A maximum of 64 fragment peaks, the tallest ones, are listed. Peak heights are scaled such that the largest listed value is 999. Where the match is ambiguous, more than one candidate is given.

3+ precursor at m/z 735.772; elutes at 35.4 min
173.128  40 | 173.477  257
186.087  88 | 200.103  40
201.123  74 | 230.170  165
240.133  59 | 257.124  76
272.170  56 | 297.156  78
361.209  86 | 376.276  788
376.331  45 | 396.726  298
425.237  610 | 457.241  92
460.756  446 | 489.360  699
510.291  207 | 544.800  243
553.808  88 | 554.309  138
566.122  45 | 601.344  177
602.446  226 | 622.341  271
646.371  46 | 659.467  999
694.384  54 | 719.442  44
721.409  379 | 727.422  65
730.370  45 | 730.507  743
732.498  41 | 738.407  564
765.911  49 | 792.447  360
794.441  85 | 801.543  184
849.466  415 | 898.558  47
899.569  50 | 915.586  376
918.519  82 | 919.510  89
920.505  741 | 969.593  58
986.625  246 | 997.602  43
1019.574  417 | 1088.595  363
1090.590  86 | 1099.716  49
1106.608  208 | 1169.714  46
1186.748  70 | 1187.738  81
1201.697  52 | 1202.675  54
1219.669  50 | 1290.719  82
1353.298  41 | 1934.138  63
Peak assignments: [(376.28, "y1 +K(+229.16)"), (489.36, "y2 +I"), (602.45, "y3 +L"), (659.47, "y4 +G"), (730.51, "y5 +A"), (801.54, "y6 +A"), (915.59, "y7 +N"), (986.63, "y8 +A"), (1099.72, "y9 +L"), (1186.75, "y10 +S"), (622.34, "b4"), (721.41, "b5 +V"), (792.45, "b6 +A"), (849.47, "b7 +G"), (920.51, "b8 +A"), (1019.57, "b9 +V"), (1106.61, "b10 +S"), (1290.72, "b12 +LA"), (898.56, "y7-NH3"), (969.59, "y8-NH3"), (1169.71, "y10-NH3"), (1088.60, "b10-H2O"), (173.13, "int SL-CO"), (186.09, "int AN"), (200.10, "int AGA"), (201.12, "int SL"), (257.12, "int ANA"), (230.17, "tag ion"), (899.57, "y7-NH3 iso1")]
Match: (+229.16)-TAGYVAGAVSLANAAGLIK(+229.16) (prob. 0.99)
PTMs: a TMT 6/10/11-plex tag on the N-terminus and a TMT 6/10/11-plex tag on K19
Chemical formula: C94[13C]8H171N23[15N]2O28
Calculated mass: 2204.2934 Da
Matched intensity: 65%
Residues whose order the peaks leave open: T1-Y4

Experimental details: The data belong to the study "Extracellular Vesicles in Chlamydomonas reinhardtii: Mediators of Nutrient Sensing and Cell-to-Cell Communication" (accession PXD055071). Biological source: Chlamydomonas reinhardtii. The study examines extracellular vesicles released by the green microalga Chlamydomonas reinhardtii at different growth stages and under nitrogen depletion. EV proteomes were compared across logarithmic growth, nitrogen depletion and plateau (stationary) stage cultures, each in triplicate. Sample conditions: material: extracellular vesicles from culture medium. Proteins were subjected to digestion with trypsin. Precursors were fragmented using HCD; instrument: Orbitrap Fusion.